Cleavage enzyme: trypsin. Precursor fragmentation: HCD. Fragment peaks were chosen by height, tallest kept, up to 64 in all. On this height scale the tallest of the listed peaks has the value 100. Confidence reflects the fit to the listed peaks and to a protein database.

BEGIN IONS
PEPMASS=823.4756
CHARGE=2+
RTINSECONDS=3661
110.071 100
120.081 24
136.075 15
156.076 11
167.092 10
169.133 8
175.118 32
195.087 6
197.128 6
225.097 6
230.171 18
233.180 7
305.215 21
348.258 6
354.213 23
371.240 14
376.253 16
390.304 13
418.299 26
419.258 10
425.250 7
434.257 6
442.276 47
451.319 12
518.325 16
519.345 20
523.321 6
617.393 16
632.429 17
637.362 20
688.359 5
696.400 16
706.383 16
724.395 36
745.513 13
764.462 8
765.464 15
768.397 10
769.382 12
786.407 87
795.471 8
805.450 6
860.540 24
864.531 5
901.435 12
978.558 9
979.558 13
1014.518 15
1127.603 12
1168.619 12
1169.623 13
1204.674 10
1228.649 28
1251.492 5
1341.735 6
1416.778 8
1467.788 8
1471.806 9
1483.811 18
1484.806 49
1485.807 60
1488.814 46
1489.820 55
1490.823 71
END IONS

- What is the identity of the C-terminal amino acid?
  It is arginine (R).

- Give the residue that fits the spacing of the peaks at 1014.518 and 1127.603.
  The two peaks differ by 113.085; this matches leucine or isoleucine (L/I), residue mass 113.084.

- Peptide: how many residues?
  Residue count: 12.

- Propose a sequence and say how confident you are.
  * [TMTpro]-LTILDQSEAPVR | 99%

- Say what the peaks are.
  175.118 y1, 305.215 cleaved tag, 354.213 y3-NH3, 371.240 y3, 390.304 a1, 418.299 b1, 425.250 y4-NH3, 442.276 y4, 519.345 b2, 632.429 b3, 745.513 b4, 768.397 y7-H2O, 769.382 y7-NH3, 786.407 y7, 860.540 b5, 901.435 y8, 1014.518 y9, 1127.603 y10, 1204.674 b8, 1228.649 y11

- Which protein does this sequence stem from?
  TNF receptor-associated factor 6 (TRAF6, Q9Y4K3), residues 432 to 443.